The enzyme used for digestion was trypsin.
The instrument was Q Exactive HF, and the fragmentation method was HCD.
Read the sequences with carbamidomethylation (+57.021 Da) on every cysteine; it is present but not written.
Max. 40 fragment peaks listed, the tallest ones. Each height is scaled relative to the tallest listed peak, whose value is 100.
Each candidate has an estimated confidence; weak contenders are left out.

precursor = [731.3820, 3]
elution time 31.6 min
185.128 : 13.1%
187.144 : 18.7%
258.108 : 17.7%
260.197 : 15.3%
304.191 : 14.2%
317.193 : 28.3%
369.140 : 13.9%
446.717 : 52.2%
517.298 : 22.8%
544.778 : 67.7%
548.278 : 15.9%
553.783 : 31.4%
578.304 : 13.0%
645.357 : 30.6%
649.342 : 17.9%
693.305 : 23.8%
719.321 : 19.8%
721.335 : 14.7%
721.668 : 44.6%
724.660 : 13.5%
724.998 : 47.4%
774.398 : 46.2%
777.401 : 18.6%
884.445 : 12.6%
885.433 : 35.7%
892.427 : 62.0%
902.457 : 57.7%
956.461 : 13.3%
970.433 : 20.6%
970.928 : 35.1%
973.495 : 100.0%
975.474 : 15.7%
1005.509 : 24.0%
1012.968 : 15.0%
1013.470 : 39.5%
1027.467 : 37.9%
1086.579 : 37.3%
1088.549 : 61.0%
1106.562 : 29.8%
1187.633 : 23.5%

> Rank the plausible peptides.
#1 IAQHQAQDLTLAQEQEQLK	secure

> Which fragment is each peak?
| m/z | ion |
|---|---|
| 973.495 | y8 |
| 544.778 | b10-H2O 2+ |
| 892.427 | b8 |
| 1088.549 | b10-H2O |
| 902.457 | y7 |
| 446.717 | b8 2+ |
| 774.398 | y6 |
| 1086.579 | y9 |
| 885.433 | y7-NH3 |
| 553.783 | b10 2+ |
| 645.357 | y5 |
| 1106.562 | b10 |
| 1005.509 | b9 |
| 1187.633 | y10 |
| 517.298 | y4 |
| 777.401 | b7 |
| 649.342 | b6 |
| 258.108 | internal-QE |
| 260.197 | y2 |
| 956.461 | y8-NH3 |
| 185.128 | b2 |
| 578.304 | b5 |
| 884.445 | y7-H2O |

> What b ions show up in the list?
b2, b5, b6, b7, b8, b9 and b10.